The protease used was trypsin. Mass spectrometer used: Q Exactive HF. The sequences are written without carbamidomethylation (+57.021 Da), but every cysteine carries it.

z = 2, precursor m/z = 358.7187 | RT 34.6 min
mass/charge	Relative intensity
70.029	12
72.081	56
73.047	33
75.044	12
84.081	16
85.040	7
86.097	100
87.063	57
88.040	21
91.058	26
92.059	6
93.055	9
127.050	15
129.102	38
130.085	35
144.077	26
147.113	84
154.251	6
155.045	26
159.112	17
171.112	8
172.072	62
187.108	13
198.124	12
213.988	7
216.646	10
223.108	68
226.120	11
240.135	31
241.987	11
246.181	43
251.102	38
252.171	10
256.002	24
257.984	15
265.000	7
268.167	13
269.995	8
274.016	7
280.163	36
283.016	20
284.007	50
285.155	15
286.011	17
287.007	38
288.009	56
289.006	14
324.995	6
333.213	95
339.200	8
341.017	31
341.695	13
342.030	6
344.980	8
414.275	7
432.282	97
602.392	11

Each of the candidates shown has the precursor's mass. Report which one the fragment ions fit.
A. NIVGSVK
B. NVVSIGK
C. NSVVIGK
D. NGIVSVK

D, that is, NGIVSVK. Matched b and y ions by option: 4 for A, 2 for B, 2 for C and 8 for D.

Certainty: almost certain
Fragment matches: 147.113 -> y1 | 246.181 -> y2 | 333.213 -> y3 | 432.282 -> y4 | 216.646 -> y4++ | 602.392 -> y6 | 172.072 -> b2 | 285.155 -> b3 | 129.102 -> y1-H2O | 130.085 -> y1-NH3 | 414.275 -> y4-H2O | 155.045 -> b2-NH3 | 144.077 -> a2 | 159.112 -> internal VS-CO | 171.112 -> internal GI | 187.108 -> internal VS | 72.081 -> V immonium | 84.081 -> K-NH3 immonium | 86.097 -> L/I immonium